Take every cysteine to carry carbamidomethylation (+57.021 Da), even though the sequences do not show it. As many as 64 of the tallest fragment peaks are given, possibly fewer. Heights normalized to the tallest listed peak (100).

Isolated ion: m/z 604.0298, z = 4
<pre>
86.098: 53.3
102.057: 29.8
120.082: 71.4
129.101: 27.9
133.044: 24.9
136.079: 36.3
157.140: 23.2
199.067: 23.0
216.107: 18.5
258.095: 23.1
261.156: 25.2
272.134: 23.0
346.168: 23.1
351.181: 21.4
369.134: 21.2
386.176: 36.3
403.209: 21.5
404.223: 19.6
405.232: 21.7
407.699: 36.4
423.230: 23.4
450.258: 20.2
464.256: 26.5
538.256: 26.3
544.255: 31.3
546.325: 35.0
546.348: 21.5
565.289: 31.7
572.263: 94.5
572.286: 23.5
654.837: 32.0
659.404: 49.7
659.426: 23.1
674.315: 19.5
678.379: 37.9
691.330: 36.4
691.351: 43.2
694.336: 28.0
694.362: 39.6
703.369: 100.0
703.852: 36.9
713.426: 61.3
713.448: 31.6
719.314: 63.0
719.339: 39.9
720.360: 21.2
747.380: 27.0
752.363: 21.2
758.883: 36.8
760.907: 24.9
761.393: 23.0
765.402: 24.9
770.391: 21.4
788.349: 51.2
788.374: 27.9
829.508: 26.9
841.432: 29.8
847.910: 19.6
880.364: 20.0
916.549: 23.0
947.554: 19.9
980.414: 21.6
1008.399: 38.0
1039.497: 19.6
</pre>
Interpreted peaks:
immonium L/I	86.10
immonium F	120.08
y(1)-H2O	129.10
immonium C(cam)	133.04
b(2)	272.13
b(3)	386.18
y(3)	404.22
b(4)	572.26
y(11)(2+)	654.84
a(5)	691.33
y(12)-H2O(2+)	694.36
y(12)(2+)	703.37
y(6)	713.43
b(5)	719.31
y(13)-H2O(2+)	758.88
y(8)	947.55
b(7)	1008.40
Best hit: RDNWFCEPCSNPHPLVWAK (near certain)
PTMs: only the fixed ones
Formula: C108H153N31O29S2
Error: +0.4 ppm
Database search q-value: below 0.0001
Organism: Homo sapiens
Neutral mass: 2412.090 Da

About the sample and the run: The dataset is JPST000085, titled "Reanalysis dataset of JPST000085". Sample source (organism): Homo sapiens. Experimental condition: strain: 585A1 induced pluripotent stem cell line; material: cells. The digestion used trypsin. The spectra were recorded on TripleTOF 5600.